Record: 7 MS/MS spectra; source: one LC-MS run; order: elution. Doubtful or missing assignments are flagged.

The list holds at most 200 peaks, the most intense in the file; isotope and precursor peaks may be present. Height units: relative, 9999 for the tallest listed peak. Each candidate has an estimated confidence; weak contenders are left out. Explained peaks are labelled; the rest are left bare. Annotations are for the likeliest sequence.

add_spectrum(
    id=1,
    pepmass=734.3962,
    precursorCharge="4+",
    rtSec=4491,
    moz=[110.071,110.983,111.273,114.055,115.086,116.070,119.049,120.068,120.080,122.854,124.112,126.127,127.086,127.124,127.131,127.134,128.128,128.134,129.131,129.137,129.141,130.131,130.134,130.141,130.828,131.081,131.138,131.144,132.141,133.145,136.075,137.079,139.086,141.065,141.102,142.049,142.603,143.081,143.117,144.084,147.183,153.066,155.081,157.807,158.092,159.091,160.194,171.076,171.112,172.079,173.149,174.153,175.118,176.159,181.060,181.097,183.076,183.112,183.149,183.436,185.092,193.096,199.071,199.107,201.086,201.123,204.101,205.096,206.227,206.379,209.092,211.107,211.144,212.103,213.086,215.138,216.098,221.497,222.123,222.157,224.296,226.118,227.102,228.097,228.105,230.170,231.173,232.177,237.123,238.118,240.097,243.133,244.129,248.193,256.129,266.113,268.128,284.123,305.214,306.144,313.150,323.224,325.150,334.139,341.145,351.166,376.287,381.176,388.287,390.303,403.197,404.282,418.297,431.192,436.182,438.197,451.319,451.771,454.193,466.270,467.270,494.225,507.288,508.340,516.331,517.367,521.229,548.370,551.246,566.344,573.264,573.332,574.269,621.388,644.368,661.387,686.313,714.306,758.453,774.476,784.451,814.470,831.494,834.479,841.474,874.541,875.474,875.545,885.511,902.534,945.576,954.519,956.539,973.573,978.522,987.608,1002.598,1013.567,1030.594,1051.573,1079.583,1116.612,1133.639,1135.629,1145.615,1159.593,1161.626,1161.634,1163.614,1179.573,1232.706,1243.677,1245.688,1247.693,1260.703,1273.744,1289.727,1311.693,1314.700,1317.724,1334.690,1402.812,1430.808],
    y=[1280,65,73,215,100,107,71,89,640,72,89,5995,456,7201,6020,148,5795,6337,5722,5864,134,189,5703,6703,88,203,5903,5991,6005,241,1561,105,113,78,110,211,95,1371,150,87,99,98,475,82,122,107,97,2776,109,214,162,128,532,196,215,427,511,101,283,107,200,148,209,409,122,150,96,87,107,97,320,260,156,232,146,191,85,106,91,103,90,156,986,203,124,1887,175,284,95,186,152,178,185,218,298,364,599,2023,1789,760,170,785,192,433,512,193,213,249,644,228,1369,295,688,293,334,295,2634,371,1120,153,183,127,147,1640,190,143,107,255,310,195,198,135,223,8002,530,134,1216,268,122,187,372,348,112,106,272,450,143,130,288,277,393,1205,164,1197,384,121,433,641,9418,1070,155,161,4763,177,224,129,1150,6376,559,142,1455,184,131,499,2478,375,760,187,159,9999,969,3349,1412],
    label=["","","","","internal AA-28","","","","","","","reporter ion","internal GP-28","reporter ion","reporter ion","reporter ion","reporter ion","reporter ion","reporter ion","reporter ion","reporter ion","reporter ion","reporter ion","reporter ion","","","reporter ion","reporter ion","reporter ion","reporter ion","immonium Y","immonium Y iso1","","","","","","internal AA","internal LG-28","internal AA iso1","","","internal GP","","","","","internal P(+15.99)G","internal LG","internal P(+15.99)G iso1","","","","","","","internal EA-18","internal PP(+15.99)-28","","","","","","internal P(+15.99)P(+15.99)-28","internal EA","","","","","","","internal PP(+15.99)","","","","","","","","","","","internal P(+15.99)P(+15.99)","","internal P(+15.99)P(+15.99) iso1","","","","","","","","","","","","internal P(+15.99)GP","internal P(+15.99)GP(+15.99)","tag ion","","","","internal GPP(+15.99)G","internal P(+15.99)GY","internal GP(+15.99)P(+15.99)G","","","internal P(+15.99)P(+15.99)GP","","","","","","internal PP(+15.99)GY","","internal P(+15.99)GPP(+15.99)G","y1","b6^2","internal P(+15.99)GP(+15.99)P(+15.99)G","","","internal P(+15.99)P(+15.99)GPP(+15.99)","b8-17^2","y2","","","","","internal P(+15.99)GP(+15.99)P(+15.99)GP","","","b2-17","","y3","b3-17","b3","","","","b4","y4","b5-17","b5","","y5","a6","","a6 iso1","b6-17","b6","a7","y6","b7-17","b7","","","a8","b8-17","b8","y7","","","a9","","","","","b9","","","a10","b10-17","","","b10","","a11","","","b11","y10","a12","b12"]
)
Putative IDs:
1. (+304.21)-REALGAAGMVGLP(+15.99)GP(+15.99)P(+15.99)GPP(+15.99)GYP(+15.99)GK(+304.21): fair, 70%
Observed mass: 2933.556 Da

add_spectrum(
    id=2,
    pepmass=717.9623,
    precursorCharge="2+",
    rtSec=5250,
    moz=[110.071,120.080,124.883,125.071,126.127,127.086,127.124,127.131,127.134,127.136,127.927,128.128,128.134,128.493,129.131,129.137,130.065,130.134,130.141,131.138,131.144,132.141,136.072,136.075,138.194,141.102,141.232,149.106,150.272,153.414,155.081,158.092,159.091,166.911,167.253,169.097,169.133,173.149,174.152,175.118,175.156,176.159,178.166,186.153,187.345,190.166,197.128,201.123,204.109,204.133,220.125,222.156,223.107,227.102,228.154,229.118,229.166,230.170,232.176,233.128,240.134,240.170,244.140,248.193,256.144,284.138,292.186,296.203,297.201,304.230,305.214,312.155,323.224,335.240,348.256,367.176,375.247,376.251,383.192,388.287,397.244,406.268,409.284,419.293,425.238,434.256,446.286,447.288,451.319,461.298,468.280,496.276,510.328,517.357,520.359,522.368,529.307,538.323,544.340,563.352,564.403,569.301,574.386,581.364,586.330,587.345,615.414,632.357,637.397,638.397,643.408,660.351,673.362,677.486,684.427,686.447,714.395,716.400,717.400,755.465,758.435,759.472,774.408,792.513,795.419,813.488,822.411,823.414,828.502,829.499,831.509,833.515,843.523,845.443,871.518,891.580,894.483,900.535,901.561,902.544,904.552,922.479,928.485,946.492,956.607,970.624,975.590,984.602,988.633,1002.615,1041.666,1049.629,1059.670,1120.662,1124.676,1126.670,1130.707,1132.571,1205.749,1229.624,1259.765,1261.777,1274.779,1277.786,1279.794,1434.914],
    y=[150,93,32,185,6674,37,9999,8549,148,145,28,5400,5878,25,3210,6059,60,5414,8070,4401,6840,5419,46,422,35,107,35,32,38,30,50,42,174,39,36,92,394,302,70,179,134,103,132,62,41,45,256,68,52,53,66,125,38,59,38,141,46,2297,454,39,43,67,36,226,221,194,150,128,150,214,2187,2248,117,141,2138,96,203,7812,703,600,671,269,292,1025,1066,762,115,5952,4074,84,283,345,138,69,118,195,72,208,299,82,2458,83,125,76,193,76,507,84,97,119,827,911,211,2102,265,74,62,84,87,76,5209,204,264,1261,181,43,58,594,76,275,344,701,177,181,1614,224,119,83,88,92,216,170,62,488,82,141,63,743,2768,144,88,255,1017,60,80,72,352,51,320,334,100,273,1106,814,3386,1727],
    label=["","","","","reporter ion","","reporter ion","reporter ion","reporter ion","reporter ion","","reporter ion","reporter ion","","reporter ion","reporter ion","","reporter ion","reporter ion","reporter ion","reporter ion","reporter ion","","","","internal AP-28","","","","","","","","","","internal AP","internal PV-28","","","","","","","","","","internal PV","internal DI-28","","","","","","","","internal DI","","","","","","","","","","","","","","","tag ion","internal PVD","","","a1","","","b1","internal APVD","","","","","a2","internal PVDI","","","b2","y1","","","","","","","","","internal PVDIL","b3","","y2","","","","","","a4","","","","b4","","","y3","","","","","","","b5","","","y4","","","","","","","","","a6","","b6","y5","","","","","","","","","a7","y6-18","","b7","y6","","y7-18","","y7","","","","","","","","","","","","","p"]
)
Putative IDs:
1. (+304.21)-AAPVDILK(+304.21): firm, 99%
PTMs: a TMTpro tag on the N-terminus and a TMTpro tag on K8; Formula: C54[13C]14H117N11[15N]4O17; Precursor mass error: -0.2 ppm; Bond coverage: 7 of 7; Observed mass: 1433.910 Da; Cleavage: one end was not made by the enzyme

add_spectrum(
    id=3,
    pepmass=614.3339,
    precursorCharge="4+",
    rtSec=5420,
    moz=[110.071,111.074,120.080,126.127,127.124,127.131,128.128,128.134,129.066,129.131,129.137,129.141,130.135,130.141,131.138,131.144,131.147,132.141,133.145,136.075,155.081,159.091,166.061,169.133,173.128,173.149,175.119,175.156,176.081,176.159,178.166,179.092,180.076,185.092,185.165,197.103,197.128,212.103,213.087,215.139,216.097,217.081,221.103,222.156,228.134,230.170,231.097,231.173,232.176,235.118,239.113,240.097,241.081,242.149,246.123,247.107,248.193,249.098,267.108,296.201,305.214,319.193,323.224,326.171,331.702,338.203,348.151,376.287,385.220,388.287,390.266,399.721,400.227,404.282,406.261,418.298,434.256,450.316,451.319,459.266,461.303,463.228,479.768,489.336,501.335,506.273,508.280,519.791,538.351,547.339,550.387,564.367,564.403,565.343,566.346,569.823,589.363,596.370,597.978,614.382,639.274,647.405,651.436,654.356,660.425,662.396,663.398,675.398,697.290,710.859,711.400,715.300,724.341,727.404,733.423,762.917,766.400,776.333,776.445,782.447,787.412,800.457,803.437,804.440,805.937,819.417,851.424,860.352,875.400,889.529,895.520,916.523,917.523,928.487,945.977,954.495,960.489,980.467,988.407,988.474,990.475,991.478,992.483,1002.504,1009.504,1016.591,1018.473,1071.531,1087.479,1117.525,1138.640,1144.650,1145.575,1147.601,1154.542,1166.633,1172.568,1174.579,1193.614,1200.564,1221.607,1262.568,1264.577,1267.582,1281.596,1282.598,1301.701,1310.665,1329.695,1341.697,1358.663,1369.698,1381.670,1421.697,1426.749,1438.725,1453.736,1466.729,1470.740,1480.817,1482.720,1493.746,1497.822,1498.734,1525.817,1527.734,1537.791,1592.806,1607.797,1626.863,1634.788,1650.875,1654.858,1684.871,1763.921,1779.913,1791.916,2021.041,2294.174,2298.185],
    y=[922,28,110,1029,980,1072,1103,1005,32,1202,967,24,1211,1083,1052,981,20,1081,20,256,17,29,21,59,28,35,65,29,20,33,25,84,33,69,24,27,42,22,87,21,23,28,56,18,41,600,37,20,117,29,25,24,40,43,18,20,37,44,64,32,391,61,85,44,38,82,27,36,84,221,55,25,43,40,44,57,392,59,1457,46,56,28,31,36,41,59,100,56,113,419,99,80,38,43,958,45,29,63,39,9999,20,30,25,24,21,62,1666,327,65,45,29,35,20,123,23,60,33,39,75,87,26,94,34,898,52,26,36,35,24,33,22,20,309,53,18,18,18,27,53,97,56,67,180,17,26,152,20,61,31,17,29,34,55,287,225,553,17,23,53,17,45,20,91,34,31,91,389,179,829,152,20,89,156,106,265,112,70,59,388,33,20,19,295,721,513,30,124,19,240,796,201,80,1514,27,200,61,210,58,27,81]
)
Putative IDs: not identified
Observed mass: 2453.306 Da

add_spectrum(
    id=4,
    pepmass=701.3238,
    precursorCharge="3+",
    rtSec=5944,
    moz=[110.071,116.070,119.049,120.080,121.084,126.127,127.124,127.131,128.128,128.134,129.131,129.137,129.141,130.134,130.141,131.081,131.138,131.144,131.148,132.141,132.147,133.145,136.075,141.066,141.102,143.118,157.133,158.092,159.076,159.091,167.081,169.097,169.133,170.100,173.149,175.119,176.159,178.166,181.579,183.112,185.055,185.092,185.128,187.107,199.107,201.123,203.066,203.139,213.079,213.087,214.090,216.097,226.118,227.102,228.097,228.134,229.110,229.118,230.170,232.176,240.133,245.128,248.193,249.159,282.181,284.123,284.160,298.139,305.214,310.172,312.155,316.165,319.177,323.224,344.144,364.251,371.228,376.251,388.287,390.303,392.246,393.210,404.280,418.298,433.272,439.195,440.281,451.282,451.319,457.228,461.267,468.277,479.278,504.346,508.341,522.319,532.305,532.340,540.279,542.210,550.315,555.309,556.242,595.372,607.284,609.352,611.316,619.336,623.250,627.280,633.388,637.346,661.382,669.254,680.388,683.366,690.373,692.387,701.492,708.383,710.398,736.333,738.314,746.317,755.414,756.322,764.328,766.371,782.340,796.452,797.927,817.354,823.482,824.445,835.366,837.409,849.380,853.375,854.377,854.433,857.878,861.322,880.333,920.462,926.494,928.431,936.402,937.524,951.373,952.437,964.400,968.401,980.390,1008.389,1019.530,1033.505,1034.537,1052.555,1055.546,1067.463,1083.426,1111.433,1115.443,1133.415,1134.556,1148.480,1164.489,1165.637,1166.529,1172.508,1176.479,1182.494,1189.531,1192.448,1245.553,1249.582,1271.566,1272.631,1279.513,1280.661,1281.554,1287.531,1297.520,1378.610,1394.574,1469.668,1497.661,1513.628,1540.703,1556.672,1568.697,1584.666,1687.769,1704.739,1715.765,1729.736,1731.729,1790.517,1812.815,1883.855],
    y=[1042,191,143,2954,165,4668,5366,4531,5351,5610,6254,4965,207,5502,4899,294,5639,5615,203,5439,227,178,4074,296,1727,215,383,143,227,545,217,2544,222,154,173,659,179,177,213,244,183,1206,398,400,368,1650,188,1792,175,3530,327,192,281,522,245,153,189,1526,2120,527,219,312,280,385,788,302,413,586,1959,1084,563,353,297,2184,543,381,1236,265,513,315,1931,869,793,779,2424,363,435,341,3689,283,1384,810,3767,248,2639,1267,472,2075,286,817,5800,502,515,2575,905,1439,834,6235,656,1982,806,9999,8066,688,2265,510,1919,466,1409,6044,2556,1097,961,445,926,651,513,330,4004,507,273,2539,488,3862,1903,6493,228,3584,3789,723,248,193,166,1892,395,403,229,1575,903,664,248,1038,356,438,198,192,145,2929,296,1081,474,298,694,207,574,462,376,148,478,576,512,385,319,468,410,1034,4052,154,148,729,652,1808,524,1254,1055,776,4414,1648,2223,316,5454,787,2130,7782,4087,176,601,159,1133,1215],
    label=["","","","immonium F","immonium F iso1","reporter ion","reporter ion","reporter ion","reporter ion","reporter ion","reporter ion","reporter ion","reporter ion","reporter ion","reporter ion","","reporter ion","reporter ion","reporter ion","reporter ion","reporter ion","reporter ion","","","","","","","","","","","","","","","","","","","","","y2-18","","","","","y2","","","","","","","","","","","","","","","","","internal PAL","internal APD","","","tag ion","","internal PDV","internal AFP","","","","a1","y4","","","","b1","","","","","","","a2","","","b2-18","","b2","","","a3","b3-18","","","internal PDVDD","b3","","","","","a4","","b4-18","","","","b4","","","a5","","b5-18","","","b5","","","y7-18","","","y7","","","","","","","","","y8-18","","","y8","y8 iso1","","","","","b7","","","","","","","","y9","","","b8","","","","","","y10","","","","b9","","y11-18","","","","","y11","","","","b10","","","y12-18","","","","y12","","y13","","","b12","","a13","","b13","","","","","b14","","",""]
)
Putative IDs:
1. (+304.21)-SSASAPDVDDPEAFPALA plus a calcium ion in place of two protons (+37.947 Da), site not determined: good, 90%
From protein: SERPINE1 mRNA-binding protein 1 (Serbp1, Q9CY58); Position in protein: 390-407; Taxon: Mus musculus; Observed mass: 2100.950 Da

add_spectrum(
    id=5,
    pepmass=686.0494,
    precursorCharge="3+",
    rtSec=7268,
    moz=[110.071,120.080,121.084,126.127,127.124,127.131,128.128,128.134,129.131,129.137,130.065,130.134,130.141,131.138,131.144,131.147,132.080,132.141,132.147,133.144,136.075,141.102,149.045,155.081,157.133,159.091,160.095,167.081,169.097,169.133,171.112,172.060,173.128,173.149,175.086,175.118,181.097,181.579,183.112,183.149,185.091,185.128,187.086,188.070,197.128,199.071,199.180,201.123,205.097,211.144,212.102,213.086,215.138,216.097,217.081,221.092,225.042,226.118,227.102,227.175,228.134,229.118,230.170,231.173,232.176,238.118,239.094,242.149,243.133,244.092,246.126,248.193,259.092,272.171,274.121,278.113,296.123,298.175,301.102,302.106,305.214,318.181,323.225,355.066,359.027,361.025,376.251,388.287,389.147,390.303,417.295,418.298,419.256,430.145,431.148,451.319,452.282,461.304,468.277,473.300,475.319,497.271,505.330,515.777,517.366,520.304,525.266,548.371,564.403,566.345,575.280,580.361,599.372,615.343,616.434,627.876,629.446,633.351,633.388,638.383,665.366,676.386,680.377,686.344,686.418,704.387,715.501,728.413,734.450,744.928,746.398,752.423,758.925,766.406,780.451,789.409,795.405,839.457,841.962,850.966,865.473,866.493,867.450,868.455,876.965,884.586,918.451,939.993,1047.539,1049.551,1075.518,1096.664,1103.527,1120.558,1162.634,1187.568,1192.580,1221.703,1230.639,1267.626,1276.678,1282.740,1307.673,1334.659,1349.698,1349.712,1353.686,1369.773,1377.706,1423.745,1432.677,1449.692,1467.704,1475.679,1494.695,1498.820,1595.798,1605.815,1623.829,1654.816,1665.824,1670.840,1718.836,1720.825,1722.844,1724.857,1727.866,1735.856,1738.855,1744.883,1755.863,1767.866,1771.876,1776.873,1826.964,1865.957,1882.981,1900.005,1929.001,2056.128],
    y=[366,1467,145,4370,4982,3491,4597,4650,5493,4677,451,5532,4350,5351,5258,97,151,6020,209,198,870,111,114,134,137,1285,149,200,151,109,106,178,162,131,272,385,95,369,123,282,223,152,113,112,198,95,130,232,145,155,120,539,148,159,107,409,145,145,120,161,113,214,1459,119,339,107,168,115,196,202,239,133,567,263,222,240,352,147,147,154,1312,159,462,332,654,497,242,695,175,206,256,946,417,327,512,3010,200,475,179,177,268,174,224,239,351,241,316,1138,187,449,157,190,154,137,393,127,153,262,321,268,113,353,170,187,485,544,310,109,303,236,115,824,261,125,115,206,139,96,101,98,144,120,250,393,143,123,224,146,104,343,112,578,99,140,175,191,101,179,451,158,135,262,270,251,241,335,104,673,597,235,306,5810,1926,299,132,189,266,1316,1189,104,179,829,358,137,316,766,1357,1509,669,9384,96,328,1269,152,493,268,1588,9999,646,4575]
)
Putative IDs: none found
Observed mass: 2055.126 Da

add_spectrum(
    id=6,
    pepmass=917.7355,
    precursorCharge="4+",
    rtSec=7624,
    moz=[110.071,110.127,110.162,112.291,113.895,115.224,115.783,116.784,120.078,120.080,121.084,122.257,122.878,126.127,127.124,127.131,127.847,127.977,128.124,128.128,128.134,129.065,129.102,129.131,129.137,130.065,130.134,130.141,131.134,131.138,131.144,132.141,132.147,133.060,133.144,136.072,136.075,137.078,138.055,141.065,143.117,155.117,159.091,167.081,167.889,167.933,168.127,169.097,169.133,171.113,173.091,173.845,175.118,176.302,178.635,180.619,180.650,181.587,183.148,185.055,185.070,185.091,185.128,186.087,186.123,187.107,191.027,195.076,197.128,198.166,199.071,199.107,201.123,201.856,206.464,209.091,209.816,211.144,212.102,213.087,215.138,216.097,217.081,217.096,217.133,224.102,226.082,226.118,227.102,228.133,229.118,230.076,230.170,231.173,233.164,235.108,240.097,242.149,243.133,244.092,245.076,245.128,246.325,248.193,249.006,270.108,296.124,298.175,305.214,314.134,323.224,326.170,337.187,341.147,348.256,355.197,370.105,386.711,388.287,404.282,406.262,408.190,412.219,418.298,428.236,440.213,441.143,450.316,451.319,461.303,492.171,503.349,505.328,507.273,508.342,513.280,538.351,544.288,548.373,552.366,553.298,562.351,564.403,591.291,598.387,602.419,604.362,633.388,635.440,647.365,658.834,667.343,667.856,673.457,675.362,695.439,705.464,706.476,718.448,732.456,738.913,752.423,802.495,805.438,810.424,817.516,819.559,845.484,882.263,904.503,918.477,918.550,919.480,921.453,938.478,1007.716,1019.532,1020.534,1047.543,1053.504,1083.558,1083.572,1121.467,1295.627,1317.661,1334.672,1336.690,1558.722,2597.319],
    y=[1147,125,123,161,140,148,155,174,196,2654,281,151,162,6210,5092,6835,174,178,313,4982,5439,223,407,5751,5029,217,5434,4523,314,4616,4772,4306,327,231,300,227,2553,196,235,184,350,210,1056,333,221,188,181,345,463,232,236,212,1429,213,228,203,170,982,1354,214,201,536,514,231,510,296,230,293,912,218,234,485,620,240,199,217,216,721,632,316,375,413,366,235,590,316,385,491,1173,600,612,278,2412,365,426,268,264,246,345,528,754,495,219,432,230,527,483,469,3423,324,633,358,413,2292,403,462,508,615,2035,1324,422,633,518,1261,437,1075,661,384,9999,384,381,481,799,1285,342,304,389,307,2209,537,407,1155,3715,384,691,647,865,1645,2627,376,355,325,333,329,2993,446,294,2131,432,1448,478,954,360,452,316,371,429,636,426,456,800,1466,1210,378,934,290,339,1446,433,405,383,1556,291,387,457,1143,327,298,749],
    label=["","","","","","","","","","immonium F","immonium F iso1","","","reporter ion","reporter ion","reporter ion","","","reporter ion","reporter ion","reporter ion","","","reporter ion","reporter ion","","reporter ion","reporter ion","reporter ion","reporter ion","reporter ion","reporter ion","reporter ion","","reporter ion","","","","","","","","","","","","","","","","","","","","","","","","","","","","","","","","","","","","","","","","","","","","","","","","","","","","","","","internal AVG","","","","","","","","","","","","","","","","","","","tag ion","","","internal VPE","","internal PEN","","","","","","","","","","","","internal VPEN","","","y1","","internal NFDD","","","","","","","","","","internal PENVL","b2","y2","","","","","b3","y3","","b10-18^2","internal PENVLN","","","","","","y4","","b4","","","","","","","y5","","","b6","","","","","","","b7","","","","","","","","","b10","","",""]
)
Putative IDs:
1. K(+304.21)EAVGDDESVPENVLNFDDLTADALAALK(+304.21): fair, 70%
2. (+304.21)-KEAVGDDESVPENVLNFDDLTADALAALK(+304.21): speculative, 20%
The site of the modification is ambiguous.
From protein: Serine--tRNA ligase, cytoplasmic (Sars1, P26638); Position in protein: 71-99; Taxon: Mus musculus; Observed mass: 3666.913 Da

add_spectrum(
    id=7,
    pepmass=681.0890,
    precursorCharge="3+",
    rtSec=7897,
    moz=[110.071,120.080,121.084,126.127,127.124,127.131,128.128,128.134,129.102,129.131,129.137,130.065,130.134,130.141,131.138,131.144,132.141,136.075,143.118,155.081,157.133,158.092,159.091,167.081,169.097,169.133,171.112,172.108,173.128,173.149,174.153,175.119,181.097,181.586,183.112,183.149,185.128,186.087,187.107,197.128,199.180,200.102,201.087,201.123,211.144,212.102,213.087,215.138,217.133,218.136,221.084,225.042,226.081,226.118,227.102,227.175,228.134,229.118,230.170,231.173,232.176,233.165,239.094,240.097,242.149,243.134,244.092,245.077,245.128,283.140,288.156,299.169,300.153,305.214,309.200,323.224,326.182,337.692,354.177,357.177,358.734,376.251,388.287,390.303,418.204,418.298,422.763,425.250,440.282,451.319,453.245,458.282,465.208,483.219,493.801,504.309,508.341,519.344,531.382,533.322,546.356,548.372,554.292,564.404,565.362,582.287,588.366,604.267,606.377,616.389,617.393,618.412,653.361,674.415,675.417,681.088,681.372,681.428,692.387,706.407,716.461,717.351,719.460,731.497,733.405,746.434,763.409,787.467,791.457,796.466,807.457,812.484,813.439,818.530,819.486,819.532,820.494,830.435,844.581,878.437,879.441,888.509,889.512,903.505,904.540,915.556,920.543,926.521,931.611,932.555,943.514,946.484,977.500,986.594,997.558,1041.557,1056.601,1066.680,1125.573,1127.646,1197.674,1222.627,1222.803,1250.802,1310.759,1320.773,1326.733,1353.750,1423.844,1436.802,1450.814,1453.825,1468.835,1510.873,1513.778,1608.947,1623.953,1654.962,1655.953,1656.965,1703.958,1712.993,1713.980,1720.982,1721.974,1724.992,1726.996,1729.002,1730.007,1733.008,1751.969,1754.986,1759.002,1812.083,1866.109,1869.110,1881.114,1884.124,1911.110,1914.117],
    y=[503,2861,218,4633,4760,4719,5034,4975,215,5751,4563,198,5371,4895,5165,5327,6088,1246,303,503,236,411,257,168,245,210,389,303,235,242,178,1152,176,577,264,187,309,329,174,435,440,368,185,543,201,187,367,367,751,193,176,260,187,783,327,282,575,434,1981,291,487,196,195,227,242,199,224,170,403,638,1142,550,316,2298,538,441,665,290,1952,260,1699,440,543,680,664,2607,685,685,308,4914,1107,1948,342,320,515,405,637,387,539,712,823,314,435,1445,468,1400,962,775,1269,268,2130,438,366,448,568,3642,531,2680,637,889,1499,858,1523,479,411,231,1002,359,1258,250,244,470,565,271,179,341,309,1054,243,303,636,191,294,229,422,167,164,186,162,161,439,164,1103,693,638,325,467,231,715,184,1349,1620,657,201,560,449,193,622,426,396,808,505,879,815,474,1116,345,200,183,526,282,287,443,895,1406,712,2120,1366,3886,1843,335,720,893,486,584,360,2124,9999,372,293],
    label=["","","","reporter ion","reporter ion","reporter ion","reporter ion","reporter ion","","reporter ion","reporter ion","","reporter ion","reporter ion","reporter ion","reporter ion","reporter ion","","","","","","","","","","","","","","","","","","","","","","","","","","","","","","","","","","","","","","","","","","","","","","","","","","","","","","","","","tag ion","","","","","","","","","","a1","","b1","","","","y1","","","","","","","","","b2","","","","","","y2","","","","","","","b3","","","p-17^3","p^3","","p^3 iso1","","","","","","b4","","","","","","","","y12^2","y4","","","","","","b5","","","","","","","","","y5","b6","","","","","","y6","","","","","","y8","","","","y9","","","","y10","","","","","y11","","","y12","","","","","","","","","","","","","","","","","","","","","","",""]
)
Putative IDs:
1. (+304.21)-LLSLISIALPENK(+304.21) and a sodium ion in place of a proton (+21.982 Da), position not fixed by the fragments: tentative, 40%
Observed mass: 2040.245 Da

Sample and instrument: Sample: Mus musculus. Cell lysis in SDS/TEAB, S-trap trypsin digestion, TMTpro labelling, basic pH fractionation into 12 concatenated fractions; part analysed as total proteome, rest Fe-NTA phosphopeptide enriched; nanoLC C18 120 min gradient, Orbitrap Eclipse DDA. Sample conditions: material: chondrocytes; extract: total protein (unenriched); fraction: 10. Cleaved with trypsin.